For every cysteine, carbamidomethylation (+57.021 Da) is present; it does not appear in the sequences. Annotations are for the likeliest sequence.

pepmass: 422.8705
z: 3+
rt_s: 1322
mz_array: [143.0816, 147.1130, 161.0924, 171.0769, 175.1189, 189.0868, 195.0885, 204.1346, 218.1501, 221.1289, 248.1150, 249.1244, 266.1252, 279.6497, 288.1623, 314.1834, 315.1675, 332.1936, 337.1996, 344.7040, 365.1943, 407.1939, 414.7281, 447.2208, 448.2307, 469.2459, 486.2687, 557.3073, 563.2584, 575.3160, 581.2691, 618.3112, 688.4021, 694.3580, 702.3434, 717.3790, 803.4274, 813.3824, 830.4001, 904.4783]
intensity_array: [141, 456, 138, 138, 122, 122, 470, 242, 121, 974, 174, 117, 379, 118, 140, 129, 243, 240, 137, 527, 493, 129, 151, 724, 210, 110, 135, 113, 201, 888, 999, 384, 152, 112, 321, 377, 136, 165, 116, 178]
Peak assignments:
m/z 147.11: y(1)
m/z 486.27: y(4)
m/z 702.34: y(6)
m/z 830.40: y(7)
m/z 249.12: b(2)
m/z 469.25: y(4)-NH3
m/z 813.38: y(7)-NH3
m/z 407.19: y(7)-NH3^2
m/z 221.13: a(2)
Interpretation: TFSTQSETHTK [99%]
Calculated mass: 1265.5888 Da | Share of listed intensity explained: 22% | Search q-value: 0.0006 | Neutral mass: 1265.590 Da | Order taken from the database: T1-F2, S3-T4, S6-E7, T8-T10
Looks chimeric with: HGAVTDIKDQGK (3+, m/z 423.56): b(2) 195.09, y(2) 204.13, b(3) 266.13, y(3) 332.19, b(4) 365.19, y(4) 447.22, y(5) 575.32, b(6) 581.27, y(6) 688.40, b(7) 694.36, y(7) 803.43, y(8) 904.48

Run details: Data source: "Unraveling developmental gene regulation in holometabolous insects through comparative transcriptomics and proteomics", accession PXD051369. Biological source: Bombyx mori. The sample: material: whole animal; time: pupa, day 3 post-pupation; stage: pupa. Digestion: trypsin. Fragmentation by HCD; spectra measured on Orbitrap Exploris 480.